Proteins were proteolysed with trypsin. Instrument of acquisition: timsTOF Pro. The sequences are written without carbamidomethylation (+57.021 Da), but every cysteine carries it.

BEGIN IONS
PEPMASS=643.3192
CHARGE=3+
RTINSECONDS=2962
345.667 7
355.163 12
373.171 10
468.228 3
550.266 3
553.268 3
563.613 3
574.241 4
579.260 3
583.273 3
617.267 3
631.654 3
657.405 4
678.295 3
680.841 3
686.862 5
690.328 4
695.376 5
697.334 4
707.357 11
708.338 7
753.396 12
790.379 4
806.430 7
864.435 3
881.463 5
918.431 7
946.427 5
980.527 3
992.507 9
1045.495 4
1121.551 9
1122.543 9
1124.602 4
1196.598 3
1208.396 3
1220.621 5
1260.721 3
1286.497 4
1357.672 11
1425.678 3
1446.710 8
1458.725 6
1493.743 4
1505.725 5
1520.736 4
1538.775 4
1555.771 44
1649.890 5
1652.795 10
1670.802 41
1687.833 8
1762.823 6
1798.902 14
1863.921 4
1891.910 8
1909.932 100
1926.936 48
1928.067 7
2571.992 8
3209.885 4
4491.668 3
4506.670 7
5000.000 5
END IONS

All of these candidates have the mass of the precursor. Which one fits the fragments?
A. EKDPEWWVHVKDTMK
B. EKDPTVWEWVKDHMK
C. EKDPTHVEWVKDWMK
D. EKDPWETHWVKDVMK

C
Matches (b and y ions) = 5 for A, 6 for B, 14 for C and 5 for D.

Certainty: 99%
Fragment annotation: 579.260 -> y(4), 707.357 -> y(5), 806.430 -> y(6), 992.507 -> y(7), 1121.551 -> y(8), 1220.621 -> y(9), 1357.672 -> y(10), 1458.725 -> y(11), 1555.771 -> y(12), 1670.802 -> y(13), 1798.902 -> y(14), 373.171 -> b(3), 708.338 -> b(6), 1122.543 -> b(9), 1538.775 -> y(12)-17, 1652.795 -> y(13)-18, 355.163 -> b(3)-18, 553.268 -> b(5)-18, 690.328 -> b(6)-18, 345.667 -> b(6)-18(2+), 790.379 -> b(7)-17, 918.431 -> b(8)-18, 1446.710 -> b(12)-18